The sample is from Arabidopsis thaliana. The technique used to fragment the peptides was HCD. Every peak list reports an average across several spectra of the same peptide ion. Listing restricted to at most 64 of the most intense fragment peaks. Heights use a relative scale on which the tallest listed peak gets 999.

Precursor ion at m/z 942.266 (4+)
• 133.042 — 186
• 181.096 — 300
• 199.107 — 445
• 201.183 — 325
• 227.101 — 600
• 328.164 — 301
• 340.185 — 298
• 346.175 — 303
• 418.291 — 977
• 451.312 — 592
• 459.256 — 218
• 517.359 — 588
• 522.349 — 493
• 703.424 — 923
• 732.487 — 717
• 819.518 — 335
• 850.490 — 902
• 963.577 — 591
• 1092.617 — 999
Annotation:
451.31  y1 +K[+304.2054]
522.35  y2 +A
732.49  y4 +PL
819.52  y5 +S
418.29  b1 +[+304.2054]-L
517.36  b2 +V
703.42  b4 +GE
850.49  b5 +F
963.58  b6 +L
1092.62  b7 +E
181.10  internal PT-H2O
199.11  internal PT
227.10  internal EP
328.16  internal PTF-H2O
340.19  internal LEP
346.18  internal PTF
459.26  internal PTFI
133.04  C(cam) immonium
Top candidate: [+304.2054]-LVGEFLEPTC[+57.0215]VNPTFIINQPEIMSPLAK[+304.2054], probability 0.90
Chemical formula: C158[13C]14H277N39[15N]2O48S2; Intensity explained: 97%; Taxon: Arabidopsis thaliana